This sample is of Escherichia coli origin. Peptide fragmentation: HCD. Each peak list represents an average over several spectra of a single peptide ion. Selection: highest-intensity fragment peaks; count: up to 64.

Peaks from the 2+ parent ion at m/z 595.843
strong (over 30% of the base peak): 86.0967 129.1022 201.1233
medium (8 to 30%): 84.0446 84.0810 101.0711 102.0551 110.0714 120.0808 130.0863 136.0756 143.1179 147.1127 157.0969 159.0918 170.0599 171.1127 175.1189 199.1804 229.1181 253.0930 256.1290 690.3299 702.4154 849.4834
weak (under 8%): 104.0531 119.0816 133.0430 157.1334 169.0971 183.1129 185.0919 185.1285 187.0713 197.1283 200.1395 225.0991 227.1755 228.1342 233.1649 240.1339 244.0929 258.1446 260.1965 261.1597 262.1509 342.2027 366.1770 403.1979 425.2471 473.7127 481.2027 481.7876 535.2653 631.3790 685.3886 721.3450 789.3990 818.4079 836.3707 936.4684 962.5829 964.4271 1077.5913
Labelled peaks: 147.11 = y1 +K; 260.20 = y2 +L; 631.38 = y5 +NEK; 702.42 = y6 +A; 849.48 = y7 +F; 425.25 = y7++; 481.79 = y8++ +L; 1077.59 = y9 +D; 229.12 = b2 +LD; 342.20 = b3 +L; 129.10 = y1-H2O; 130.09 = y1-NH3; 685.39 = y6-NH3; 201.12 = a2; 233.16 = LF-CO internal; 240.13 = EK-H2O internal; 244.09 = NE internal; 258.14 = EK internal; 261.16 = LF internal; 84.04 = E-H2O immonium; 84.08 = K-NH3 immonium; 86.10 = L/I immonium; 102.06 = E immonium; 120.08 = F immonium
Top hit: LDLFANEKLK
Estimated confidence: 99%
PTMs: none | Elemental formula: C55H91N13O16 | Theoretical neutral mass: 1189.6707 Da | Cleavages seen: 7 of 9 | Source protein: Fructose-1,6-bisphosphatase class 1 (fbp, P0A993) | Location: 65-74 | Taxon: Escherichia coli | Residues whose order the peaks leave open: N6-K8